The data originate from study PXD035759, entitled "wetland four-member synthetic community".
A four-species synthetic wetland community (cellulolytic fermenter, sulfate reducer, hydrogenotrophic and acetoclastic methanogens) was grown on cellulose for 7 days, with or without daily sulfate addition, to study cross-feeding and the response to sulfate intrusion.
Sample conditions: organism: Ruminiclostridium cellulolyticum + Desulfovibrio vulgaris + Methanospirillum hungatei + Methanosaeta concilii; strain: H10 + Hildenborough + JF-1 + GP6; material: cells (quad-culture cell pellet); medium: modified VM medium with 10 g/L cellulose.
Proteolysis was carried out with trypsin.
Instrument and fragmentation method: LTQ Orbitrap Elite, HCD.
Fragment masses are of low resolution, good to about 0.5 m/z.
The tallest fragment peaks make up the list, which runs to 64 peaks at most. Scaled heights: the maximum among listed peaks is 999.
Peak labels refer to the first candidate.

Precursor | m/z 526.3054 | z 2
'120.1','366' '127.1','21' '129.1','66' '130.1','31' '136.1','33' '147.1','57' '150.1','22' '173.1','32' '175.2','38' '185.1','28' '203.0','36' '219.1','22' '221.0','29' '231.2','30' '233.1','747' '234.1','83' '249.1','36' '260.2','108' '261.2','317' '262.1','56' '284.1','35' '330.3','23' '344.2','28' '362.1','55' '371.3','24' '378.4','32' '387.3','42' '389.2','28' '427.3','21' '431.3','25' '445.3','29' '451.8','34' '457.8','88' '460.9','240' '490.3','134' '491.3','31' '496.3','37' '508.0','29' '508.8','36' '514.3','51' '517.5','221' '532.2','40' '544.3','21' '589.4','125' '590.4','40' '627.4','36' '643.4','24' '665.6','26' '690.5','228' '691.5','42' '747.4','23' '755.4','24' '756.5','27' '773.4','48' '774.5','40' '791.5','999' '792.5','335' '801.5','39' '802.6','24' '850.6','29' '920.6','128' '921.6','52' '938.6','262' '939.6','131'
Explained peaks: 147.1 y1+, 260.2 y2+, 490.3 y4+, 589.4 y5+, 690.5 y6+, 791.5 y7+, 938.6 y8+, 261.2 b2+, 362.1 b3+, 371.3 y3-H2O+, 773.4 y7-H2O+, 920.6 y8-H2O+, 460.9 y8-H2O++, 344.2 b3-H2O+, 445.3 b4-H2O+, 544.3 b5-H2O+, 233.1 a2+, 517.5 parent-H2O++, 120.1 imm(F), 491.3 y4+ iso1, 590.4 y5+ iso1, 691.5 y6+ iso1, 939.6 y8+ iso1
Rank 1: IFTTVTELK
Confidence in the match: almost certain
PTMs: none | Theoretical neutral mass: 1050.5961 Da | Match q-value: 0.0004 | Species: Ruminiclostridium cellulolyticum | Measured neutral mass: 1050.596 Da